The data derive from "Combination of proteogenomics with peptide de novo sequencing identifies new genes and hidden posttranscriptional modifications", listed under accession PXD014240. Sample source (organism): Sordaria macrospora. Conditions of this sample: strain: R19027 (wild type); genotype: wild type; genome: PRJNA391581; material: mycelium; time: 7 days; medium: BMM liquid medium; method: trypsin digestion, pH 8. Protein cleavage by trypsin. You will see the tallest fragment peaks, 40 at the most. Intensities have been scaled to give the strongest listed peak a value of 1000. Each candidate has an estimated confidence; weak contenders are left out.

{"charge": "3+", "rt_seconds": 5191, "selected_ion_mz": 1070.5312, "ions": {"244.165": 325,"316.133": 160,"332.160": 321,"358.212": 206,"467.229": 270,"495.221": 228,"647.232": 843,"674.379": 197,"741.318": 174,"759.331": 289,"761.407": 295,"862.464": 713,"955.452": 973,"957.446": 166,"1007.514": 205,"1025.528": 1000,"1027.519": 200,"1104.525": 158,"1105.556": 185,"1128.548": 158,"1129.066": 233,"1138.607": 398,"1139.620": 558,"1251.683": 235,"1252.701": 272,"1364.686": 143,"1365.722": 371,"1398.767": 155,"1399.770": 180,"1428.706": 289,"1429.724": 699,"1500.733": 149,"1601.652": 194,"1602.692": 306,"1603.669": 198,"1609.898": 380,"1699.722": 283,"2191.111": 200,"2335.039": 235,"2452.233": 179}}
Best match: YPAYYTPVPM(+15.99)ASEDPLFLLYTSGSTGKPK
Chance of being right: 90%
Modified residues: oxidation on M10 | Chemical formula: C150H221N31O45S | Theoretical neutral mass: 3208.5679 Da | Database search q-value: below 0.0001 | Protein's organism: Sordaria macrospora | Order not shown by the fragments: Y1-A3, Y5-T6, P7-V8, P9-L16, G23-K27, P28-K29
Matched peaks: y2 at 244.165, internal PM(+15.99)A at 316.133, b3 at 332.160, internal PLF at 358.212, a4 at 467.229, b4 at 495.221, internal PM(+15.99)ASED at 647.232, y7 at 674.379, b6-H2O at 741.318, b6 at 759.331, y8 at 761.407, y9 at 862.464, b8 at 955.452, y10-H2O at 1007.514, y10 at 1025.528, y11 at 1138.607, y11 iso1 at 1139.620, y12 at 1251.683, y13 at 1398.767, y13 iso1 at 1399.770, y21-CH4SO at 2191.111